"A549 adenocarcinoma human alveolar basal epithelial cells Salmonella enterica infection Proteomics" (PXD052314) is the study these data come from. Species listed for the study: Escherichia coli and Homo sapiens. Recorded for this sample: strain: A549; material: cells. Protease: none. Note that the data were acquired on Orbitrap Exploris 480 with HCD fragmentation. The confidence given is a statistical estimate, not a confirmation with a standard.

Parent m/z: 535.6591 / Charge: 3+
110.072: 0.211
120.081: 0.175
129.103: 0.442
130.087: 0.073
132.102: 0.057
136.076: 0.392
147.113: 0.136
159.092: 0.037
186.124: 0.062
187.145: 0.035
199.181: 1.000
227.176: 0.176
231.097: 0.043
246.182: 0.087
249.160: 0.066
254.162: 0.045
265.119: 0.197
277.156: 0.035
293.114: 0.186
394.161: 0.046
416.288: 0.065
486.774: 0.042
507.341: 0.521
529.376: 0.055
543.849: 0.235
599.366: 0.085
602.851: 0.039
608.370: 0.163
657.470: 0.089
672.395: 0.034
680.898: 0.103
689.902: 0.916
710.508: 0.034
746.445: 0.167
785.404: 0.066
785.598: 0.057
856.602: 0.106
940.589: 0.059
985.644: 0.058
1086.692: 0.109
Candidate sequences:
1. LIYETEAKKIGLVK - 0.99
Elemental formula: C75H129N17O21; Precursor error: +0.4 ppm; Source protein: RNA-binding protein 25 (RBM25, P49756); Measured neutral mass: 1603.955 Da; Order taken from the database: A7-K8, G11-L12
Annotated peaks: 129.103 -> y1-H2O+, 130.087 -> y1-NH3+, 136.076 -> Y immonium, 147.113 -> y1+, 199.181 -> a2+, 227.176 -> b2+, 231.097 -> internal-ET, 246.182 -> y2+, 249.160 -> internal-IY-CO, 265.119 -> internal-YE-CO, 277.156 -> internal-IY, 293.114 -> internal-YE, 394.161 -> internal-YET, 416.288 -> y4+, 529.376 -> y5+, 543.849 -> y10++, 599.366 -> y11-H2O++, 608.370 -> y11++, 657.470 -> y6+, 680.898 -> y12-H2O++, 689.902 -> y12++, 746.445 -> y13++, 856.602 -> y8+, 985.644 -> y9+, 1086.692 -> y10+